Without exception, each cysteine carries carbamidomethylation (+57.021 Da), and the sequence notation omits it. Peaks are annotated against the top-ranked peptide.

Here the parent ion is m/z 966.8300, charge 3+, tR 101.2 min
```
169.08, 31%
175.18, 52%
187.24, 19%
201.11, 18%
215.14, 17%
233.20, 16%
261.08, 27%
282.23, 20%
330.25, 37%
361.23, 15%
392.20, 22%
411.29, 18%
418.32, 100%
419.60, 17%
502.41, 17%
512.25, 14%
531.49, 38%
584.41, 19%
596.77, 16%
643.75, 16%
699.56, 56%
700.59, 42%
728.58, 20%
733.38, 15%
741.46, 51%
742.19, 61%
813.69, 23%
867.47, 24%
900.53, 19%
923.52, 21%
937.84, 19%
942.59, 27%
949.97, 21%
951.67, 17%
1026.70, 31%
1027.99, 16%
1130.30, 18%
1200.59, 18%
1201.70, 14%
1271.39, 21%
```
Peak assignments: 175.18 -> y1 +R | 361.23 -> y2 +W | 418.32 -> y3 +G | 531.49 -> y4 +L | 699.56 -> y6 +PA | 942.59 -> y8 +EN | 1200.59 -> y10 +EE | 741.46 -> y13²⁺ +PAL | 215.14 -> b2 +TL | 330.25 -> b3 +D | 1026.70 -> b10 | 584.41 -> y5-H2O | 187.24 -> a2 | 1201.70 -> y10 13C
Peptide candidates:
* TLDIGGDKILPYMPALEEENPALGWR, probability 0.99
Formula: C131H204N32O40S | Explained intensity: 46% | Backbone bonds with an ion: 11 of 25 | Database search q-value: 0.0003 | Protein match: phosphoenolpyruvate--protein phosphotransferase (ptsP, A0A2N9AWY4) | Residues whose order the peaks leave open: T1-L2, I4-L10, P11-M13, P14-L16, E19-N20, P21-A22

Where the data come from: The sample analysed here came from Methylorubrum extorquens PA1. Recorded for this sample: strain: PA1; material: bacterial cells. Proteins were digested with trypsin. Peptides were fragmented with HCD and the spectra were recorded on Orbitrap Fusion. Fragments were measured at unit resolution, so match them within 0.5 m/z.